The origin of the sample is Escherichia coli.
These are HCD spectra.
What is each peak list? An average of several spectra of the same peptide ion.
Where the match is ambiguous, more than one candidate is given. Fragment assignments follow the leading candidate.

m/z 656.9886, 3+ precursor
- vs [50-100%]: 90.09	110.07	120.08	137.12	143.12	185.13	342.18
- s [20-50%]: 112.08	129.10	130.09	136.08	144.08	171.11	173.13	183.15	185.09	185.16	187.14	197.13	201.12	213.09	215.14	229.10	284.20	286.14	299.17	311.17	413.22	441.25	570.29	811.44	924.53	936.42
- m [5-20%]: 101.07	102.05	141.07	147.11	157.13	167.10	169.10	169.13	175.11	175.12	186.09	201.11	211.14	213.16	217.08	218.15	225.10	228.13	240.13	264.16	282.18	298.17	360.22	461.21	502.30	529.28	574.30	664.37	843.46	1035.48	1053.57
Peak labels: 185.13 [y(1) +R[Label:13C(6)15N(4)]], 282.18 [y(2) +P], 413.22 [y(3) +M], 936.42 [y(7)], 1035.48 [y(8) +V], 171.11 [b(2) +GI], 286.14 [b(3) +D], 143.12 [a(2)], 110.07 [imm H], 120.08 [imm F]
Proposed sequence: GIDIPDVSHVFNFDMPR[Label:13C(6)15N(4)]
Probability correct: 90%
Alternative assignments: none close
PTMs: a heavy SILAC label on R17; Calculated mass: 1967.9439 Da; Share of listed intensity explained: 25%; Cleavages seen: 7 of 16; Protein: ATP-dependent RNA helicase SrmB (srmB, P21507); Position in protein: 311-327; Protein's organism: Escherichia coli